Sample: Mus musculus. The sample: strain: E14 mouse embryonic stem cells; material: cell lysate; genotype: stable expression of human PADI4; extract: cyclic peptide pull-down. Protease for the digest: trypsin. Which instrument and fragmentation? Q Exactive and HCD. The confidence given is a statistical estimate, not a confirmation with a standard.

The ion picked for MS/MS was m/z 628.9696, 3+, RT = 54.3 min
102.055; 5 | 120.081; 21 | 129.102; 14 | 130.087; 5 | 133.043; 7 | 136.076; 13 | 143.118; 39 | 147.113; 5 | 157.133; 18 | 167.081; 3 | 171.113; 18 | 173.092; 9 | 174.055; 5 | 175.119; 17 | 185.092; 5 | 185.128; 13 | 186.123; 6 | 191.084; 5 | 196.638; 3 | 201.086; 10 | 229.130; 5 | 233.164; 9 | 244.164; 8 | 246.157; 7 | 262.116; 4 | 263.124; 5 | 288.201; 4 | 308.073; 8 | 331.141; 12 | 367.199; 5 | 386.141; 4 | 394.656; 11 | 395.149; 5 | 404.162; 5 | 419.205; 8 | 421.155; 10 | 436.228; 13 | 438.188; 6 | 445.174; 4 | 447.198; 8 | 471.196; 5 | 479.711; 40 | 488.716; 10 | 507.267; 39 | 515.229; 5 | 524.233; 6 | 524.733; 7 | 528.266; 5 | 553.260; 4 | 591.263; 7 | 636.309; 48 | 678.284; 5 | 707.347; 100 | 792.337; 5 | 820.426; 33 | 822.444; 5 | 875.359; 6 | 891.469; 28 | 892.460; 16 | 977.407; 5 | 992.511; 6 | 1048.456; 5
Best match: AVC[Carbamidomethyl]M[Oxidation]LSNTTAIAEAW[Trp->Kynurenin]AR [90%]
Calculated mass: 1883.8870 Da; Bond coverage: 14 of 16; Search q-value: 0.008; Measured neutral mass: 1883.887 Da; Order not fixed by the main ion series: A1-V2, M4-L5
Identified fragments: 102.055 -> immonium E, 133.043 -> immonium C(cam), 143.118 -> a(2), 157.133 -> int(AI-CO), 171.113 -> b(2), 173.092 -> int(TA), 175.119 -> y(1), 185.128 -> int(AI), 201.086 -> int(AE), 229.130 -> y(2)-NH3, 246.157 -> y(2), 308.073 -> int(C[Carbamidomethyl]M[Oxidation]), 331.141 -> b(3), 419.205 -> y(3)-NH3, 421.155 -> int(C[Carbamidomethyl]M[Oxidation]L), 436.228 -> y(3), 507.267 -> y(4), 591.263 -> b(5), 636.309 -> y(5), 678.284 -> b(6), 707.347 -> y(6), 792.337 -> b(7), 820.426 -> y(7), 875.359 -> b(8)-H2O, 891.469 -> y(8), 977.407 -> b(9)-NH3, 992.511 -> y(9), 1048.456 -> b(10)-NH3